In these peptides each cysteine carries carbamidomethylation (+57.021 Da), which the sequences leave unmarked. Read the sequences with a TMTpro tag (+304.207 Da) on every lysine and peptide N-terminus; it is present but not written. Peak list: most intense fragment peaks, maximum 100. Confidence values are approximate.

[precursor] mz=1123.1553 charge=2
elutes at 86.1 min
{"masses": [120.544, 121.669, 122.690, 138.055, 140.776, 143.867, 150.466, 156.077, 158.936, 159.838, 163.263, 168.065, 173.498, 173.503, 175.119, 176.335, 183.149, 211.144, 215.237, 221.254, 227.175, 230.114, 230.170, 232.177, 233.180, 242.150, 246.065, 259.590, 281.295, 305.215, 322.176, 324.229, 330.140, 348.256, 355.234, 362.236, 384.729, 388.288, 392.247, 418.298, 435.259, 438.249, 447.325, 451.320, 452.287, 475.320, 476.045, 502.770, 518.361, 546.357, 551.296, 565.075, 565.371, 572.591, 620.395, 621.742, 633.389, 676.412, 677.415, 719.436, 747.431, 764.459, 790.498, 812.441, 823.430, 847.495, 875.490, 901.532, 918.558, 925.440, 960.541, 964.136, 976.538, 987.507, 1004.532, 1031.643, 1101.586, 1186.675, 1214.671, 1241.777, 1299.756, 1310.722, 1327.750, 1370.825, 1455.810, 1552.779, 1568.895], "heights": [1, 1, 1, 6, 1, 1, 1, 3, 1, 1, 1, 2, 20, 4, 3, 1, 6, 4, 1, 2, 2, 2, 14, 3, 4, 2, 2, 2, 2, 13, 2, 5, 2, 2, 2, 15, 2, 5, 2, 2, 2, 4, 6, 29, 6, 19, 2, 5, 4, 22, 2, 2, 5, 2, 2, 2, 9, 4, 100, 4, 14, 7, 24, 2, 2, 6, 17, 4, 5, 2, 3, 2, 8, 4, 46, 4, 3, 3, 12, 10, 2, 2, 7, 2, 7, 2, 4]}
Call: GLASNQEPLLQLPEK, 99%
Modifications: only the fixed ones
Molecular formula: C88[13C]14H171N21[15N]4O30
Mass error: -0.6 ppm
Matched intensity: 76%
Source protein: Transforming, acidic coiled-coil containing protein 2 (Tacc2, A0A0G2K598)
Location: 2524-2538
Organism: Rattus norvegicus
Precursor neutral mass: 2244.296 Da
Order not fixed by the main ion series: P13-E14
Marked peaks: 677.42 -> y_3 | 1004.53 -> b_7 | 451.32 -> y_1 | 790.50 -> y_4 | 546.36 -> b_3 | 475.32 -> b_2 | 875.49 -> b_6 | 362.24 -> b_1 | 747.43 -> b_5 | 305.22 -> whole tag | 1214.67 -> b_9 | 1241.78 -> y_8 | 633.39 -> b_4 | 976.54 -> a_7 | 1327.75 -> b_10 | 1455.81 -> b_11 | 452.29 -> int(PLLQ) | 183.15 -> int(PL-CO) | 447.33 -> a_2 | 847.50 -> a_6 | 918.56 -> y_5 | 565.37 -> int(PLLQL) | 324.23 -> int(PLL) | 211.14 -> int(PL) | 901.53 -> y_5-NH3 | 719.44 -> a_5 | 1031.64 -> y_6 | 1568.90 -> b_12 | 987.51 -> b_7-NH3 | 518.36 -> a_3 | 1101.59 -> b_8 | 1186.68 -> a_9 | 242.15 -> int(LQ) | 1299.76 -> a_10 | 355.23 -> int(LLQ) | 1370.83 -> y_9 | 330.14 -> int(SNQ) | 1310.72 -> b_10-NH3 | 227.18 -> int(LL)

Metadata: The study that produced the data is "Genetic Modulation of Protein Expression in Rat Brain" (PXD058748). The sample derives from Rattus norvegicus. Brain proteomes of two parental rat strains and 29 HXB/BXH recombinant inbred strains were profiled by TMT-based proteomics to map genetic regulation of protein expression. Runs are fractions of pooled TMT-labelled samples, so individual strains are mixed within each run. Proteins were subjected to digestion with trypsin. Fragment spectra were generated by HCD and measured on Orbitrap Fusion.